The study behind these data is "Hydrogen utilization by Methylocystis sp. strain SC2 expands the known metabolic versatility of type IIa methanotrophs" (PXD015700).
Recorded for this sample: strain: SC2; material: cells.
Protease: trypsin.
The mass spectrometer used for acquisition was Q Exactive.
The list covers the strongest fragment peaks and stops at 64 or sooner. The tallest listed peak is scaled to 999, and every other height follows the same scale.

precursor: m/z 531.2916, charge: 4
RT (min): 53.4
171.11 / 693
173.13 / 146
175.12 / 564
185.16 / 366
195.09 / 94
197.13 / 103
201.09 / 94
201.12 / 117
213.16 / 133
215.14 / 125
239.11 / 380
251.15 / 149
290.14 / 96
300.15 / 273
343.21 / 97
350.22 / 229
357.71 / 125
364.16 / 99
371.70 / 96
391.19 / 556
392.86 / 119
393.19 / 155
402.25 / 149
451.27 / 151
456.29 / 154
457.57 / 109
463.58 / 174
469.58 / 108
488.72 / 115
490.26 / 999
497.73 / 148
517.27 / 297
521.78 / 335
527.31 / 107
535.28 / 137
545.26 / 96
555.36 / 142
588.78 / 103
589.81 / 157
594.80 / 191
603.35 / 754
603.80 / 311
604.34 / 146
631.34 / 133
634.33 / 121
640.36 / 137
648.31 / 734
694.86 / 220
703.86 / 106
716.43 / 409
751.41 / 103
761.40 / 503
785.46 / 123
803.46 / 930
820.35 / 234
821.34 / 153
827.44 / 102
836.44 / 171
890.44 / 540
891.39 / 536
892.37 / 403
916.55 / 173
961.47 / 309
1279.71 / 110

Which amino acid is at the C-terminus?
Arginine, R.

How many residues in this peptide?
Peptide length = 19 residues.

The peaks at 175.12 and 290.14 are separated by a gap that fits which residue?
Observed 115.02, residue mass 115.03, matched to aspartate (D).

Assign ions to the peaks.
ion	m/z
y1	175.12
y2	290.14
y3	391.19
y4	490.26
y5	603.35
y6	716.43
y7	803.46
y8	916.55
y9^2	527.31
y11	1279.71
y11^2	640.36
y15^2	836.44
b2	213.16
b3	350.22
b4	451.27
b7^2	371.70
b10^2	535.28
b11^2	603.80
b13^2	703.86
b13^3	469.58
y15-H2O^2	827.44
b11-H2O^2	594.80
b13-H2O^2	694.86
b14-H2O^2	751.41
a2	185.16
internal IS-CO	173.13
internal GH	195.09
internal IS	201.12
internal HT	239.11
internal LH	251.15
internal PEH	364.16
internal HTPG	393.19

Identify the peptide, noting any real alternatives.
{"VLHTPGHTPEHISLLVTDR": 0.99}

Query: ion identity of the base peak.
At m/z 490.26: y4, corresponding to the last 4 residues (VTDR), charge 1+.

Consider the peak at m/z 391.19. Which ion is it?
m/z 391.19 is identified as y3, representing the last 3 residues (TDR), charge 1+.

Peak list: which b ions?
b2, b3, b4, b7, b10, b11 and b13.